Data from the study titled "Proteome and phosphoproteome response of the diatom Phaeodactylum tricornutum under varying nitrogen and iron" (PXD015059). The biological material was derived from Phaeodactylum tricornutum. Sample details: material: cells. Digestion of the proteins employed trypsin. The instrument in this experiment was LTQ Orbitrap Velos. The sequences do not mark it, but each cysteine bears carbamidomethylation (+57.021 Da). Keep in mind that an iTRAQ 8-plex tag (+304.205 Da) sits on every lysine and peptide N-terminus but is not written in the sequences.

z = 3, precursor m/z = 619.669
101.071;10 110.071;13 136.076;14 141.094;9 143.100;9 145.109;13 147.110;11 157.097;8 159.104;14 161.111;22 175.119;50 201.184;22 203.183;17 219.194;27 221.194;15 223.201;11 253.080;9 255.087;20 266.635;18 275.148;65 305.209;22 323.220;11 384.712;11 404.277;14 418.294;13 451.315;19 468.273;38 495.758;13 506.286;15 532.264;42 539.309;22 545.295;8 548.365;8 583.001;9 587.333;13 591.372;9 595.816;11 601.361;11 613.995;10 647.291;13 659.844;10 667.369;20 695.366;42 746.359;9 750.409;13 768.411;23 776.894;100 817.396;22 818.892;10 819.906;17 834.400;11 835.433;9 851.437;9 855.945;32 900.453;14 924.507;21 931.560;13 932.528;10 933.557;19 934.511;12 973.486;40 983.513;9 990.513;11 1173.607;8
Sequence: YAQTVGVAVDW[Dioxidation]RR
Chance of being right: 0.90
PTMs: dioxidation on W11 | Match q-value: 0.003 | Taxon: Phaeodactylum tricornutum | Precursor neutral mass: 1855.985 Da | Stretches of unproven order: V7-D10, W11-R12
Matched peaks: 101.071 = Q immonium, 136.076 = Y immonium, 157.097 = internal VG, 175.119 = y1, 266.635 = y3-17^2+, 275.148 = y3^2+, 468.273 = b1, 495.758 = y8^2+, 532.264 = y3-17, 539.309 = b2, 545.295 = y9^2+, 595.816 = y10^2+, 613.995 = p-17^3+, 647.291 = y4-17, 659.844 = y11^2+, 667.369 = b3, 695.366 = y12^2+, 746.359 = y5-17, 750.409 = b4-18, 768.411 = b4, 817.396 = y6-17, 924.507 = b6, 973.486 = y8-17, 990.513 = y8, 1173.607 = y10-17